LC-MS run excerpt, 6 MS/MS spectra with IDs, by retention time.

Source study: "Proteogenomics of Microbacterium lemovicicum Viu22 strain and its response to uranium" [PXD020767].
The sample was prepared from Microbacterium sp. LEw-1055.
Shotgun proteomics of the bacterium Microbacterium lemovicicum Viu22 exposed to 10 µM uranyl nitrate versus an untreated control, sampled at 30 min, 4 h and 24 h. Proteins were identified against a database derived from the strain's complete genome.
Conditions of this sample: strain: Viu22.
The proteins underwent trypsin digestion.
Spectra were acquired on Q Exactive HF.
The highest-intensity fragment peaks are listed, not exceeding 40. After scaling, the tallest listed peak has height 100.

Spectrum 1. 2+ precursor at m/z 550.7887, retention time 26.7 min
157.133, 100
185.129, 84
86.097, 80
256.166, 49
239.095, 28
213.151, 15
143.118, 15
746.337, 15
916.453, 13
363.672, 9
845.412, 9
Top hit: ALAVQERDAQ
Conf.: 0.90
Could also be: -
Explained intensity: 84% | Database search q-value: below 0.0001 | From protein: Aminopeptidase N (pepN, A0A2T7WPL9) | Measured neutral mass: 1099.563 Da | Residues the ladder does not order: A1-L2, Q5-Q10
What each peak is: {"86.097": "imm L/I", "157.133": "a2", "185.129": "b2", "256.166": "b3", "746.337": "y6", "845.412": "y7", "916.453": "y8"}

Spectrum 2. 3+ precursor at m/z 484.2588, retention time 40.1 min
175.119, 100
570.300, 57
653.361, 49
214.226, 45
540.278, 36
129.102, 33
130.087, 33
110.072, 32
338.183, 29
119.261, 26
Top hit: VRGEQVEITTYR
Conf.: 0.90
Could also be: -
Explained intensity: 62% | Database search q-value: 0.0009 | Measured neutral mass: 1449.755 Da | Residues the ladder does not order: V1-Q5, V6-E7
What each peak is: {"175.119": "y1", "338.183": "y2", "540.278": "y4", "570.300": "b5", "653.361": "y5"}

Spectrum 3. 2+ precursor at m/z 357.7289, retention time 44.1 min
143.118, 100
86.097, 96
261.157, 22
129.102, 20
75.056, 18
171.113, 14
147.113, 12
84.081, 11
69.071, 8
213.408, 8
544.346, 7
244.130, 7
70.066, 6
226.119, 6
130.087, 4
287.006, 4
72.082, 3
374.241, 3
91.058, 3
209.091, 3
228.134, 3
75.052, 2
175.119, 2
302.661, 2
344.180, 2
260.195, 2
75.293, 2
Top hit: GIGLINK
Conf.: 0.99
Could also be: -
Explained intensity: 80% | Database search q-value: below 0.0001 | Measured neutral mass: 713.443 Da | Residues the ladder does not order: G1-I2
What each peak is: {"84.081": "imm K-NH3", "86.097": "imm L/I", "129.102": "y1-H2O", "130.087": "y1-NH3", "143.118": "a2", "147.113": "y1", "171.113": "b2", "228.134": "b3", "244.130": "y2-NH3", "261.157": "y2", "374.241": "y3", "544.346": "y5"}

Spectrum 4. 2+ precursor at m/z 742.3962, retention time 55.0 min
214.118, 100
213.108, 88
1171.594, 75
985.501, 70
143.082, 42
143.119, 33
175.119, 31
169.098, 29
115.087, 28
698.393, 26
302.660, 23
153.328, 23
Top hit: AAAVSVTADNPALAGR
Conf.: 0.90
Could also be: -
Explained intensity: 71% | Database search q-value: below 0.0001 | Measured neutral mass: 1482.778 Da | Residues the ladder does not order: S5-V6, T7-D9, N10-G15
What each peak is: {"115.087": "a2", "143.082": "b2", "169.098": "internal PA", "175.119": "y1", "214.118": "b3", "698.393": "y7", "985.501": "y10", "1171.594": "y12"}

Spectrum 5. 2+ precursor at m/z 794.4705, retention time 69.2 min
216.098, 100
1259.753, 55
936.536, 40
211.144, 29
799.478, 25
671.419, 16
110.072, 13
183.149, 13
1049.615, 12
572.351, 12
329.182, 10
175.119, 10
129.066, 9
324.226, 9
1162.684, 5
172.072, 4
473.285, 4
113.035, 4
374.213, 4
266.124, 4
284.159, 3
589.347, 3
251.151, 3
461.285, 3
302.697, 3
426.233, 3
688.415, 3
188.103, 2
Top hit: TNIPLIHQVVVAQR
Conf.: 0.99
Could also be: -
Explained intensity: 93% | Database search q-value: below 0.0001 | From protein: Large ribosomal subunit protein uL4 (rplD, A0A147EX55) | Measured neutral mass: 1586.926 Da | Residues the ladder does not order: T1-N2, A12-Q13
What each peak is: {"110.072": "imm H", "175.119": "y1", "183.149": "internal IP-CO", "188.103": "a2", "211.144": "internal IP", "216.098": "b2", "251.151": "internal IH", "266.124": "internal HQ", "324.226": "internal IPL", "329.182": "b3", "374.213": "y3", "426.233": "b4", "461.285": "internal PLIH", "473.285": "y4", "572.351": "y5", "589.347": "internal PLIHQ", "671.419": "y6", "688.415": "internal PLIHQV", "799.478": "y7", "936.536": "y8", "1049.615": "y9", "1259.753": "y11"}

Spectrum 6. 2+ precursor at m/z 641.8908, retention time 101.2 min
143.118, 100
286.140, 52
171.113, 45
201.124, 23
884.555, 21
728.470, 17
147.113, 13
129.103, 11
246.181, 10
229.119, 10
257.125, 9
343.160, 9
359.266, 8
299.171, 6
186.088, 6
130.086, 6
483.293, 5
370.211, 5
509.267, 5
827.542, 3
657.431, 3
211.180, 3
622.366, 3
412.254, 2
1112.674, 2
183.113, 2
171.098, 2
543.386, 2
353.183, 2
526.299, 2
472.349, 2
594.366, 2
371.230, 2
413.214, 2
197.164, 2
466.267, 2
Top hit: GIDLGVANALLVK
Conf.: 0.99
Could also be: -
Explained intensity: 89% | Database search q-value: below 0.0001 | Measured neutral mass: 1281.767 Da | Residues the ladder does not order: G1-I2
What each peak is: {"129.103": "y1-H2O", "130.086": "y1-NH3", "143.118": "a2", "147.113": "y1", "171.113": "b2", "186.088": "internal AN", "201.124": "internal ID-CO", "229.119": "internal ID", "246.181": "y2", "257.125": "internal ANA", "286.140": "b3", "299.171": "internal NAL", "359.266": "y3", "370.211": "internal ANAL", "412.254": "internal NALL", "472.349": "y4", "543.386": "y5", "657.431": "y6", "728.470": "y7", "827.542": "y8", "884.555": "y9", "1112.674": "y11"}